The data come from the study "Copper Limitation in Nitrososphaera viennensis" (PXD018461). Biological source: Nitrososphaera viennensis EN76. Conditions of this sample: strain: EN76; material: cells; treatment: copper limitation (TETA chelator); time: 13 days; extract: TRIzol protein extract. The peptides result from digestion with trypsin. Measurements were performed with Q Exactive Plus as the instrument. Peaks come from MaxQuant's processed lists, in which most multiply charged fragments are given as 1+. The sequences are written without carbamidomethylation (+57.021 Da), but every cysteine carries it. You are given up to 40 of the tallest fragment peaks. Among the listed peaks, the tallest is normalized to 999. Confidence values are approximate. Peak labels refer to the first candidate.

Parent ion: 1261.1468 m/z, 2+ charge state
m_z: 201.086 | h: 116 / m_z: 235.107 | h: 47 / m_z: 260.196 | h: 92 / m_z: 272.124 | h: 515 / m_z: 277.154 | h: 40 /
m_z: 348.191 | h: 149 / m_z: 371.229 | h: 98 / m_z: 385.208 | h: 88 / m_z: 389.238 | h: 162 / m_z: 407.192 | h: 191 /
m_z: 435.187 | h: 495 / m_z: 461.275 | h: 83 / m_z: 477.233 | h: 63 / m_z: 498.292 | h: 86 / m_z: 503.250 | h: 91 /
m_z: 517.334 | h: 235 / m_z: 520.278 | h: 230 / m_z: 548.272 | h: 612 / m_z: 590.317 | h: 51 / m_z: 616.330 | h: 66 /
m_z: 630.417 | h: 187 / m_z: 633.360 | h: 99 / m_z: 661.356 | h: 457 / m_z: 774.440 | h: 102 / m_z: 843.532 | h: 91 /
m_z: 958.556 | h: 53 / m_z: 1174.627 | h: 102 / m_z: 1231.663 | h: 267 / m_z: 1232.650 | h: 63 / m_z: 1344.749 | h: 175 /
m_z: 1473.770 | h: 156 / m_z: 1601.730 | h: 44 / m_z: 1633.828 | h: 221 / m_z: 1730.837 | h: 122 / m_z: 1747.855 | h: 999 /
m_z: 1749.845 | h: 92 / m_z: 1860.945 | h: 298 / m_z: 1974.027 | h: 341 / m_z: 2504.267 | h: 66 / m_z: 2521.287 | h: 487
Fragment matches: 260.196 (y2), 389.238 (y3), 517.334 (y4), 630.417 (y5), 843.532 (y7), 958.556 (y8), 1174.627 (y10), 1231.663 (y11), 616.330 (y11 2+), 1344.749 (y12), 1473.770 (y13), 1633.828 (y14), 1747.855 (y15), 1860.945 (y16), 1974.027 (y17), 201.086 (b2), 272.124 (b3), 435.187 (b4), 548.272 (b5), 661.356 (b6), 774.440 (b7), 371.229 (y3-H2O), 1730.837 (y15-NH3), 407.192 (a4), 520.278 (a5), 633.360 (a6), 2521.287 (prec), 235.107 (AY internal), 277.154 (YI internal), 348.191 (AYI internal), 461.275 (AYIL internal), 477.233 (EAYI internal)
Proposed sequence: AEAYILINCELGSEDNVIKELK 99%
Molecular formula: C110H181N27O38S; Error: +0.4 ppm; Matched intensity: 93%; Observed mass: 2520.279 Da; Order taken from the database: A1-E2, S13-E14, N16-V17, L21-K22